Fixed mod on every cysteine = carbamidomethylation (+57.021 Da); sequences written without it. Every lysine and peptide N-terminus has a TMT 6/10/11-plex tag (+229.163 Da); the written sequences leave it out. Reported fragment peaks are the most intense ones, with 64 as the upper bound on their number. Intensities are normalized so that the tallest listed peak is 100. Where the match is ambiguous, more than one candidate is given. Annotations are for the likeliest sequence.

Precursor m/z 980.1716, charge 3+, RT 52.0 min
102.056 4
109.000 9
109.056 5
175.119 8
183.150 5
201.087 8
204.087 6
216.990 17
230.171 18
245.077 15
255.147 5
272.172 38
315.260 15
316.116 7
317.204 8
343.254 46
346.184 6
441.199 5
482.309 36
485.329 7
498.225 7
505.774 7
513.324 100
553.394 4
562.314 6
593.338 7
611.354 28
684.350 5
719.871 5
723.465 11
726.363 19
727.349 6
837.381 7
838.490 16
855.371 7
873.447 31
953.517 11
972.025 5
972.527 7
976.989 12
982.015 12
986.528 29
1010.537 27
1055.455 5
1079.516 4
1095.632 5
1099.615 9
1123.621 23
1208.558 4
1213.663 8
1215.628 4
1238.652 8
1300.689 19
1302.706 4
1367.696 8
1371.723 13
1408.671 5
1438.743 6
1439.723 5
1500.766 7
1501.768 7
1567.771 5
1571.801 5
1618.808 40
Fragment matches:
mz,ion
102.056,imm(E)
175.119,y1
201.087,int. EA
230.171,intact tag
245.077,int. DE
255.147,y2-NH3
272.172,y2
316.116,int. DEA
317.204,b1
441.199,int. PLDD
482.309,y4
485.329,a3
513.324,b3
593.338,y5-H2O
611.354,y5
723.465,b5
838.490,b6
873.447,y7
953.517,b7
986.528,y8
1010.537,b8
1095.632,a9
1099.615,y9
1123.621,b9
1213.663,y10
1238.652,b10
1300.689,y11
1367.696,b11
1371.723,y12
1438.743,b12
1500.766,y13
1501.768,y13 iso1
1567.771,b13
1571.801,y14
Hits:
* SPVPLDDGIDEAEASNLLFDEPIPR: very strong, 99%
Mods: only the fixed ones | Elemental formula: C127[13C]4H205N30[15N]O45 | Calculated monoisotopic mass: 2937.4810 Da | Precursor mass error: +4.1 ppm | Explained intensity: 65% | Bond coverage: 20 of 24 | From protein: Zinc finger protein 704 (Zfp704, A0ABK0M3C0) | Residues: 312-336 | Observed mass: 2937.493 Da | Order not fixed by the main ion series: P2-V3, P4-L5, F19-D20, P22-I23
Further peaks fit a co-eluting peptide: LPLTVEEIASFGEGNR/2 at m/z 981.03, with y3 346.184, b3 553.394, y8 837.381, y10 1079.516, y11 1208.558, y13 1408.671, y15 1618.808

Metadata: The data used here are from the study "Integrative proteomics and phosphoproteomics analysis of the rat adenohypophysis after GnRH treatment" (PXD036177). The sample material stems from Rattus norvegicus. Conditions of this sample: material: adenohypophysis; multiplexed conditions: negative control and GnRH (gonadorelin) treated. For digestion, trypsin was used. The mass spectrometer used was Q Exactive HF, with HCD as the fragmentation method.